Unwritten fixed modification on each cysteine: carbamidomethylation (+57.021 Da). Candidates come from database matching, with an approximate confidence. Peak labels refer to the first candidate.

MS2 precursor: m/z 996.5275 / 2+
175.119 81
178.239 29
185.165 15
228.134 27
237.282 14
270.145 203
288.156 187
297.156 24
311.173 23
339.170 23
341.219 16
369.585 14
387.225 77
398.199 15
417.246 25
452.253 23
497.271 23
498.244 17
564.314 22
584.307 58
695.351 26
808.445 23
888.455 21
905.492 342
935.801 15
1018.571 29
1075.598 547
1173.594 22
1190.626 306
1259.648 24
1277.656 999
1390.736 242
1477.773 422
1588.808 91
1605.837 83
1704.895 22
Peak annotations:
m/z 175.119: y1 +R
m/z 417.246: y3 +IE
m/z 564.314: y4 +F
m/z 695.351: y5 +M
m/z 808.445: y6 +L
m/z 905.492: y7 +P
m/z 1018.571: y8 +L
m/z 1075.598: y9 +G
m/z 1190.626: y10 +N(+0.98)
m/z 1277.656: y11 +S
m/z 1390.736: y12 +I
m/z 1477.773: y13 +S
m/z 1605.837: y14 +Q
m/z 1704.895: y15 +V
m/z 288.156: b3 +SSI
m/z 387.225: b4 +V
m/z 888.455: y7-NH3
m/z 1173.594: y10-NH3
m/z 1259.648: y11-H2O
m/z 1588.808: y14-NH3
m/z 270.145: b3-H2O
m/z 497.271: b5-H2O
m/z 584.307: b6-H2O
m/z 228.134: internal VQ
m/z 341.219: internal IVQ
Interpretation: SSIVQSISN(+0.98)GLPLMFIER - very high
Chemical formula: C88H146N22O28S
Calculated monoisotopic mass: 1991.0398 Da
Cleavages seen: 14 of 17
Precursor neutral mass: 1991.040 Da

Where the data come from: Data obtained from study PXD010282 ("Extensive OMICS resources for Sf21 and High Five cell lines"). The study covers Spodoptera frugiperda and Trichoplusia ni. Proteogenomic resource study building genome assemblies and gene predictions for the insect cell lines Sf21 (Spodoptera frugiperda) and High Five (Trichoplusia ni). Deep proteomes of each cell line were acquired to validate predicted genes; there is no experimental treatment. Conditions of this sample: strain: High Five; material: cells; extract: tryptic peptides, high pH reversed-phase prefractionated; method: MaxQuant Andromeda peak list, HCD FTMS. Cleaved with trypsin. The software merged each recognised isotope cluster into one peak at charge 1.